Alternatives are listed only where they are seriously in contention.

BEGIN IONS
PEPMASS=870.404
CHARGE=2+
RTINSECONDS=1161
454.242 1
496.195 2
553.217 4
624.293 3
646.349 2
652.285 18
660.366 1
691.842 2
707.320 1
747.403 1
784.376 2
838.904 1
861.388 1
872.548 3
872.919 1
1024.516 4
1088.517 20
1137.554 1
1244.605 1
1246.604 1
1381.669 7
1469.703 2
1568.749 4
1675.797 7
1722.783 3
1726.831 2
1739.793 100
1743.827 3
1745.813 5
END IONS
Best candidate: (+57.02)-DWHGVPGQVDAAM(+15.99)AGR
Confidence: 25%
Close rivals: D(+57.02)WHGVPGQVDAAM(+15.99)AGR, probability 10%; anything else, probability 65%
The peaks do not settle the modification site.
Interpreted peaks (top candidate): 707.320 (y7); 1088.517 (y11); 1244.605 (y13); 1381.669 (y14); 784.376 (y15++); 496.195 (b3); 553.217 (b4); 652.285 (b5); 1024.516 (y11-CH4SO); 624.293 (a5); 861.388 (prec-H2O++); 1739.793 (prec)

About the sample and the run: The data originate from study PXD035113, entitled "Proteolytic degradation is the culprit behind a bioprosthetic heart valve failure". Source species: Homo sapiens. Proteolysis was carried out with trypsin. Spectrometer: maXis.